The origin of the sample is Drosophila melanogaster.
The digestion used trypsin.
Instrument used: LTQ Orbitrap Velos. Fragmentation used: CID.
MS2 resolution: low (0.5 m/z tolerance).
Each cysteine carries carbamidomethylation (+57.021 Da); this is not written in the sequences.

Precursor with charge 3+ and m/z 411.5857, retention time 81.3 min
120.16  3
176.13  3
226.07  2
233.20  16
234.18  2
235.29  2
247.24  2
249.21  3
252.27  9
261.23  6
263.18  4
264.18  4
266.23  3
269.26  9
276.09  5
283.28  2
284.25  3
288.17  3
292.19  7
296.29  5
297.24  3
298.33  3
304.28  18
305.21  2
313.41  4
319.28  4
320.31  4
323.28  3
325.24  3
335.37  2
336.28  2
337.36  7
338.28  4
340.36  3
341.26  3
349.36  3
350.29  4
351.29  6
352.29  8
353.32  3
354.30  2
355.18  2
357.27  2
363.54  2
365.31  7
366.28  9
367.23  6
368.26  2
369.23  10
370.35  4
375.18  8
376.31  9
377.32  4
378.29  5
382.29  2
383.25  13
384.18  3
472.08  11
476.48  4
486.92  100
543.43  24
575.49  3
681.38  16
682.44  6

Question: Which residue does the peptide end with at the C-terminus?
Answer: The residue is lysine (K).

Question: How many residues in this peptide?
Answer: 10 residues in total.

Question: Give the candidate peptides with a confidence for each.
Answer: FLYKPNIPLK (almost certain, 98%)

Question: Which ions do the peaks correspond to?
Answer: a(2) 233.20 | b(2) 261.23 | y(3) 357.27 | y(8)++ 486.92 | y(9)++ 543.43 | y(6) 681.38 | y(6) iso1 682.44

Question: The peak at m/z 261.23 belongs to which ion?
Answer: m/z 261.23 is labelled b(2), which refers to the first 2 residues (FL), charge 1+.

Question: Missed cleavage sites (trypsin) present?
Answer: It has none.

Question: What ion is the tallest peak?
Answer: Assignment for m/z 486.92: y(8)++, i.e. the last 8 residues (YKPNIPLK), charge 2+.